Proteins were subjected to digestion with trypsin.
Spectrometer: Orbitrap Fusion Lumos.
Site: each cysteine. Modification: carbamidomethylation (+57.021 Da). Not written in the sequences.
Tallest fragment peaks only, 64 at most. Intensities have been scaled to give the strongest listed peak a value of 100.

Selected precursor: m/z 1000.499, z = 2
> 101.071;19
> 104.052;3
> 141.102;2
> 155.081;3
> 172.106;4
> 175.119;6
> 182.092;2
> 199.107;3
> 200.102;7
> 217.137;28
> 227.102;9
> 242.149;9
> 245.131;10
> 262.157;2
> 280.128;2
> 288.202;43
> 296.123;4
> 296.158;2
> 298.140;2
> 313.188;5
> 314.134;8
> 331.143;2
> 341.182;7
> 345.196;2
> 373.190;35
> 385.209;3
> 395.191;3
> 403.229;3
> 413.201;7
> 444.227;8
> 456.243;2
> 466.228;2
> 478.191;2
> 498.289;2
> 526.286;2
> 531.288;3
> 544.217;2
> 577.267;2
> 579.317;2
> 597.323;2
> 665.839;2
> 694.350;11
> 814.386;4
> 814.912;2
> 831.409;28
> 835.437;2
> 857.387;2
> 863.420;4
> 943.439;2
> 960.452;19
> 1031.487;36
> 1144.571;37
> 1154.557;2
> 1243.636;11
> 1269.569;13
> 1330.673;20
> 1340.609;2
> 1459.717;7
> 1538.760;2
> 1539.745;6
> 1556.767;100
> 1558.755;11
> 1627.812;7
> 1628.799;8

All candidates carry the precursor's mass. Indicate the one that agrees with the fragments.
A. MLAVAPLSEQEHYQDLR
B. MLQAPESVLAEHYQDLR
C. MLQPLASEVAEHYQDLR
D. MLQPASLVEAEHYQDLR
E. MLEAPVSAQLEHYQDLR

The peptide is MLQAPESVLAEHYQDLR (B). The counts of b and y ions that match are 8 for A, 18 for B, 11 for C, 12 for D and 8 for E.

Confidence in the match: 0.99
Peak identities: 101.071 (imm(Q)), 104.052 (imm(M)), 172.106 (int QA-28), 175.119 (y(1)), 199.107 (int PE-28), 200.102 (int QA), 217.137 (a(2)), 227.102 (int PE), 242.149 (int LQ), 245.131 (b(2)), 280.128 (int APE-18), 288.202 (y(2)), 296.123 (int PES-18), 298.140 (int APE), 313.188 (int LQA), 314.134 (int PES), 345.196 (a(3)), 373.190 (b(3)), 403.229 (y(3)), 413.201 (int PESV), 444.227 (b(4)), 526.286 (int PESVL), 531.288 (y(4)), 544.217 (int HYQD), 597.323 (int PESVLA), 665.839 (y(11)(2+)), 694.350 (y(5)), 814.386 (y(6)-17), 831.409 (y(6)), 960.452 (y(7)), 1031.487 (y(8)), 1144.571 (y(9)), 1243.636 (y(10)), 1330.673 (y(11)), 1459.717 (y(12)), 1538.760 (y(13)-18), 1539.745 (y(13)-17), 1556.767 (y(13)), 1627.812 (y(14))